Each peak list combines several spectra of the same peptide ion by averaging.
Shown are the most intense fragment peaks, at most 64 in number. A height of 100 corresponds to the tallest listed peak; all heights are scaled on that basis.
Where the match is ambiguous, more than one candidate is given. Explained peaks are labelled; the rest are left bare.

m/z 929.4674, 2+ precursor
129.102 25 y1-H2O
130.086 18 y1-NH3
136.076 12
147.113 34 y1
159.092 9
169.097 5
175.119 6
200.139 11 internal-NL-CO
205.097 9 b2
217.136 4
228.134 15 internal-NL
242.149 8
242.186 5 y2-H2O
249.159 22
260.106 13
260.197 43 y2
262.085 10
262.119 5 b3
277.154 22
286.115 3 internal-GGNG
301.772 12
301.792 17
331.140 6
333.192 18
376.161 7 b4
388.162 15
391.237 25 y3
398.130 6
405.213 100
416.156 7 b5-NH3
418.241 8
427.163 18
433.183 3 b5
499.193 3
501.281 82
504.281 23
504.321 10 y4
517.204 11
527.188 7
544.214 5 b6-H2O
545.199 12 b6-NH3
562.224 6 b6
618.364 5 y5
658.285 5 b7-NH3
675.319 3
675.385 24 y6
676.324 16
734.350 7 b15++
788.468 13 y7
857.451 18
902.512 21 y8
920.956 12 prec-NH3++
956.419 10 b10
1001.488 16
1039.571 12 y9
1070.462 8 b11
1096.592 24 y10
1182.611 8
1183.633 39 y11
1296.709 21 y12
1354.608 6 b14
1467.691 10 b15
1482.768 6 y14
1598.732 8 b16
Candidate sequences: {"FGGNGELSGHNLGNLMLK": "secure"}
Formula: C80H128N24O25S
Monoisotopic mass: 1856.9203 Da
Intensity explained: 49%
Cleavages seen: 16 of 17
Order taken from the database: F1-G2

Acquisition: The sample was obtained from Escherichia coli. Ion dissociation was performed by HCD.